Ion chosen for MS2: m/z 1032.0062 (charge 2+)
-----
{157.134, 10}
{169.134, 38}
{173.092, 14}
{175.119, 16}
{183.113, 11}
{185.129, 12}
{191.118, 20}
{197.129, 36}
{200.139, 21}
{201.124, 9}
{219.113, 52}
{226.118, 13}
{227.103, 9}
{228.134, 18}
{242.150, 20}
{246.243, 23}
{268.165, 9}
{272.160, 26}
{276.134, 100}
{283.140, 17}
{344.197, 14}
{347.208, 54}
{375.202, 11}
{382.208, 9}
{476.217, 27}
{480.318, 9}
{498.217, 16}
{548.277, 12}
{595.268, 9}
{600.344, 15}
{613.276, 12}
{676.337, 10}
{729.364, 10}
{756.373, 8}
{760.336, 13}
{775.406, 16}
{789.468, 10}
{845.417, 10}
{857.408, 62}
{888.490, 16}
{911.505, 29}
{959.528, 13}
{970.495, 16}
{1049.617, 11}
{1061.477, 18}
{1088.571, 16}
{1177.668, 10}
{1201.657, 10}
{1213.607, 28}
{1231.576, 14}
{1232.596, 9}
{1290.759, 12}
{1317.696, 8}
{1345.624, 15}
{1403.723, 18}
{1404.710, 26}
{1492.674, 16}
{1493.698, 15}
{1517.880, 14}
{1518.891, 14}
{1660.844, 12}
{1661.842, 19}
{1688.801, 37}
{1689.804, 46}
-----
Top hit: FAGVPVFNGLTAEFHPTQM
Confidence: 99%
Elemental formula: C96H139N23O26S | Backbone bonds with an ion: 10 of 18 | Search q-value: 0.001 | Neutral mass: 2061.998 Da | Specificity: one end was not made by the enzyme
Annotation:
191.118	a(2)
219.113	b(2)
228.134	int AGV
272.160	int GLT
276.134	b(3)
344.197	int PVF
347.208	a(4)
375.202	b(4)
476.217	y(4)
595.268	y(5)-18
613.276	y(5)
760.336	y(6)
1061.477	y(9)
1231.576	y(11)
1345.624	y(12)
1492.674	y(13)
1688.801	y(15)
1689.804	y(15) M+1

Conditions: Digestion protease: trypsin. Analysis was carried out on Q Exactive.